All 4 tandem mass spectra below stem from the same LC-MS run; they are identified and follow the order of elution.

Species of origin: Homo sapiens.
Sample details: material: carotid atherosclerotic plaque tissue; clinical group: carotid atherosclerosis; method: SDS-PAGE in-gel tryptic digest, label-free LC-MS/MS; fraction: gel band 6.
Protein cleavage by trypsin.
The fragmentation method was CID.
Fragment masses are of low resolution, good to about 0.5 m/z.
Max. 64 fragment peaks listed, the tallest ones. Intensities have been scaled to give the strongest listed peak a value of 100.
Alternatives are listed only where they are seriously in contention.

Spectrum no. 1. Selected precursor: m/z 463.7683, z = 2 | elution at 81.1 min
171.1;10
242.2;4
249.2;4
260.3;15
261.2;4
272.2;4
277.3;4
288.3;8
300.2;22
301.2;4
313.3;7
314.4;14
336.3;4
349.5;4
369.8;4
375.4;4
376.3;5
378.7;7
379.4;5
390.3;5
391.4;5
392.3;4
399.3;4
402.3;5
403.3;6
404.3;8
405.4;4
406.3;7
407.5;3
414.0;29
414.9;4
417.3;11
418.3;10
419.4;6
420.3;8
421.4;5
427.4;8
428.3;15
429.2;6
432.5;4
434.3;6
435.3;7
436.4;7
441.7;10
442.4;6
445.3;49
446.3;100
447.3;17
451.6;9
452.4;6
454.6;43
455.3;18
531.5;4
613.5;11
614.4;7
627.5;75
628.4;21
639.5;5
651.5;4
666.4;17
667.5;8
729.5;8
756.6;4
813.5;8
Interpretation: LGEPIELR
How sure: 0.98
Modified residues: none
Calculated mass: 925.5233 Da
Matched intensity: 31%
Precursor neutral mass: 925.522 Da
Order taken from the database: P4-I5, L7-R8
What each peak is: 171.1 [b2], 272.2 [a3], 288.3 [y2], 300.2 [b3], 314.4 [y5++], 399.3 [y3-H2O], 417.3 [y3], 454.6 [parent-H2O++], 627.5 [y5], 628.4 [y5 isotope], 639.5 [b6], 756.6 [y6], 813.5 [y7]

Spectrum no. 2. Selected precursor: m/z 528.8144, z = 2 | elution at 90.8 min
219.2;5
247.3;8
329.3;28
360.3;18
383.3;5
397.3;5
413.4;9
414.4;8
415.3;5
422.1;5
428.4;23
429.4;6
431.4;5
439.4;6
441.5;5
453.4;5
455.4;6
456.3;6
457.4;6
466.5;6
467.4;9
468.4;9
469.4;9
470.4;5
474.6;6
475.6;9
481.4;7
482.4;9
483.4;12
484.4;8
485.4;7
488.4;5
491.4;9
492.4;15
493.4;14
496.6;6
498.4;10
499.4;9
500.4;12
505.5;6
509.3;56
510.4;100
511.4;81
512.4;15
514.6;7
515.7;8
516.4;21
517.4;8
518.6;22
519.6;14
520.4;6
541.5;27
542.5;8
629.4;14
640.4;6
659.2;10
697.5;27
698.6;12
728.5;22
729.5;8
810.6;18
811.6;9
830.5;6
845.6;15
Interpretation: M(ox)VLGVIVPGR
How sure: 0.99
Modified residues: oxidation on M1
Calculated mass: 1055.6161 Da
Matched intensity: 33%
Precursor neutral mass: 1055.614 Da
Order taken from the database: G4-V5, P8-R10
What each peak is: 219.2 [a2], 247.3 [b2], 329.3 [y3], 360.3 [b3], 428.4 [y4], 429.4 [y4 isotope], 455.4 [y9++], 488.4 [a5], 498.4 [b5-H2O], 516.4 [b5], 517.4 [b5 isotope], 541.5 [y5], 542.5 [y5 isotope], 629.4 [b6], 697.5 [y7], 698.6 [y7 isotope], 728.5 [b7], 729.5 [b7 isotope], 810.6 [y8], 811.6 [y8 isotope]

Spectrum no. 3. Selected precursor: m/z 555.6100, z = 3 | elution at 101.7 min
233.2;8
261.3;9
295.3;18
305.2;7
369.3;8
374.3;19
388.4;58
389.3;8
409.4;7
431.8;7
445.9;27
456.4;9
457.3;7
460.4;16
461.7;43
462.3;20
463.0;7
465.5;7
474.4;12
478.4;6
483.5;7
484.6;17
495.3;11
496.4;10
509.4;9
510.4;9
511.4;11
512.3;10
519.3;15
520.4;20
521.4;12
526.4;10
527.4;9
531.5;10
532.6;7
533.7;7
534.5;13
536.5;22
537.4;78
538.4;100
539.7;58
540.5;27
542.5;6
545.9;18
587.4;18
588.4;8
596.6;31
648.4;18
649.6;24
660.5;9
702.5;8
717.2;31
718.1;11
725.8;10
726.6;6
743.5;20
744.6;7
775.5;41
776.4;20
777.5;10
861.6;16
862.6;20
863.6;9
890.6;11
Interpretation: TMLQIGVM(ox)PM(ox)LNER
How sure: 0.99
Modified residues: oxidation on M8 and oxidation on M10
Calculated mass: 1663.8096 Da
Matched intensity: 38%
Precursor neutral mass: 1663.808 Da
Order taken from the database: T1-M2, P9-M10, L11-R14
What each peak is: 233.2 [b2], 388.4 [y6++], 445.9 [b8++], 456.4 [b4-H2O], 461.7 [y7++], 474.4 [b4], 511.4 [y8++], 531.5 [y4], 539.7 [y9++], 587.4 [b5], 588.4 [b5 isotope], 596.6 [y10++], 660.5 [y11++], 717.2 [y12++], 743.5 [b7], 744.6 [b7 isotope], 775.5 [y6], 776.4 [y6 isotope], 890.6 [b8]

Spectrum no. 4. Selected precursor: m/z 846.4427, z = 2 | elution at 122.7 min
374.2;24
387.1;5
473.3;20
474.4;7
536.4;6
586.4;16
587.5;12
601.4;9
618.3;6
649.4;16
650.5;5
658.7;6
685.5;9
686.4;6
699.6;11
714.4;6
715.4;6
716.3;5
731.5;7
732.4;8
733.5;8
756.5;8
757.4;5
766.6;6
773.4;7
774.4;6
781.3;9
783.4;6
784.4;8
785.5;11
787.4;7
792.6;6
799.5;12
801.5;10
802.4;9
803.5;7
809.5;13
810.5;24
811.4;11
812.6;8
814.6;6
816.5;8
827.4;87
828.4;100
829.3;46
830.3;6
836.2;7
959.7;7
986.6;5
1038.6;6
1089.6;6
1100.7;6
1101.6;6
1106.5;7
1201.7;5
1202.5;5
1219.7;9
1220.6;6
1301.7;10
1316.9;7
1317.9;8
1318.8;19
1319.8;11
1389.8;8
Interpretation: DFIDNQM(ox)LLLVAQR
How sure: 0.99
Modified residues: oxidation on M7
Calculated mass: 1690.8712 Da
Matched intensity: 24%
Precursor neutral mass: 1690.871 Da
Order taken from the database: D1-I3, N5-Q6, M7-L8, Q13-R14
What each peak is: 374.2 [y3], 473.3 [y4 or b4-H2O], 586.4 [y5], 601.4 [y10++], 699.6 [y6], 959.7 [y8], 1089.6 [b9-NH3], 1106.5 [b9], 1202.5 [b10-NH3], 1219.7 [b10], 1220.6 [b10 isotope], 1301.7 [b11-NH3], 1316.9 [y11], 1317.9 [y11 isotope], 1318.8 [b11], 1319.8 [b11 isotope], 1389.8 [b12]